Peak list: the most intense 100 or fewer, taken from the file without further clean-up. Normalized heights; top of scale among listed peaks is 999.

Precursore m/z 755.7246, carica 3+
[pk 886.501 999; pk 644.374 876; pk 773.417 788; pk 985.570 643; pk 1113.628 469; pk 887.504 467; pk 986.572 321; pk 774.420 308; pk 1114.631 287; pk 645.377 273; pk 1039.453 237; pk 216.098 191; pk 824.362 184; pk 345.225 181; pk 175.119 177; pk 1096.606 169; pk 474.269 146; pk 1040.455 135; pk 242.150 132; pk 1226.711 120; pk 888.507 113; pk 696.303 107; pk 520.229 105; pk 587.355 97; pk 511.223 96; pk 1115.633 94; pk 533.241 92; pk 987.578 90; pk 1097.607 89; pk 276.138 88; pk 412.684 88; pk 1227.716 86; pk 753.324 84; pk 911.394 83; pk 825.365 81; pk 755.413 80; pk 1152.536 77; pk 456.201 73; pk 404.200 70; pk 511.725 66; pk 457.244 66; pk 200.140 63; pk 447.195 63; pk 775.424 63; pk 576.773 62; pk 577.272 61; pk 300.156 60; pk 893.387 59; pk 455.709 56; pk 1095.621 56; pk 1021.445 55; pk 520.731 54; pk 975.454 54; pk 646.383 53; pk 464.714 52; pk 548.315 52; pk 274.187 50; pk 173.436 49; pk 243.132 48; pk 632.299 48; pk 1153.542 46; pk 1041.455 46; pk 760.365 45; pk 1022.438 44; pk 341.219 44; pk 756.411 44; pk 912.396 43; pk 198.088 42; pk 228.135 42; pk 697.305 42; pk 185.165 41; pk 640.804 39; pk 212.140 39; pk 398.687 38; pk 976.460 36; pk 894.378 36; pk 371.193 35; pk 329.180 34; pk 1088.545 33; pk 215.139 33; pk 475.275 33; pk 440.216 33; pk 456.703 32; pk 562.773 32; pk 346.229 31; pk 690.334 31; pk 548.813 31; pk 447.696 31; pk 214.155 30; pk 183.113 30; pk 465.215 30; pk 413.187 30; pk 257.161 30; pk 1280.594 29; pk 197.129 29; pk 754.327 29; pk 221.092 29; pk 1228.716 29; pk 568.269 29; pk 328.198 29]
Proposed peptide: M[Oxidation]KQEYGASQIQVLEGLEAVR, 99%
Modified residues: oxidation on M1
Explained intensity: 93%
Bond coverage: 18 of 19
Source protein: DNA gyrase subunit B (gyrB, Q18C89)
Location: 1-20
Species: Clostridioides difficile
Neutral mass: 2264.152 Da
Peak identities: 175.119 y1, 198.088 SQ-H2O internal, 200.140 QV-CO internal, 212.140 b2-CH4SO, 214.155 QI-CO internal, 216.098 SQ internal, 221.092 YG internal, 228.135 QV internal, 242.150 QI internal, 257.161 y2-NH3, 274.187 y2, 276.138 b2, 300.156 LEG internal, 328.198 y3-NH3, 329.180 SQI internal, 341.219 IQV internal, 345.225 y3, 346.229 y3 isotope, 371.193 GLEA internal, 404.200 b3, 412.684 b7++, 413.187 b7++ isotope, 447.195 b8-H2O++, 447.696 b8-H2O++ isotope, 456.201 b8++, 456.703 b8++ isotope, 457.244 y4-NH3, 474.269 y4, 475.275 y4 isotope, 511.223 b9-H2O++, 511.725 b9-H2O++ isotope, 520.229 b9++, 520.731 b9++ isotope, 533.241 b4, 548.315 y10-H2O++, 548.813 y10-H2O++ isotope, 576.773 b10++, 577.272 b10++ isotope, 587.355 y5, 640.804 b11++, 644.374 y6, 645.377 y6 isotope, 646.383 y6 2nd isotope, 690.334 b12++, 696.303 b5, 697.305 b5 isotope, 753.324 b6, 754.327 b6 isotope, 760.365 b7-CH4SO, 773.417 y7, 774.420 y7 isotope, 775.424 y7 2nd isotope, 824.362 b7, 825.365 b7 isotope, 886.501 y8, 887.504 y8 isotope, 888.507 y8 2nd isotope, 893.387 b8-H2O, 911.394 b8, 912.396 b8 isotope, 975.454 b9-CH4SO, 976.460 b9-CH4SO isotope, 985.570 y9, 986.572 y9 isotope, 987.578 y9 2nd isotope, 1021.445 b9-H2O, 1039.453 b9, 1040.455 b9 isotope, 1041.455 b9 2nd isotope, 1088.545 b10-CH4SO, 1095.621 y10-H2O, 1096.606 y10-NH3, 1097.607 y10-NH3 isotope, 1113.628 y10, 1114.631 y10 isotope, 1115.633 y10 2nd isotope, 1152.536 b10, 1153.542 b10 isotope, 1226.711 y11, 1227.716 y11 isotope, 1228.716 y11 2nd isotope, 1280.594 b11

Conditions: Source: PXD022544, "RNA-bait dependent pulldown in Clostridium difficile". Taxonomy: Clostridioides difficile 630. Experimental condition: strain: 630; material: cell lysate; extract: RNA-bait pull-down eluate (streptavidin beads). Proteolysis was carried out with trypsin. Acquired on Orbitrap Fusion with HCD.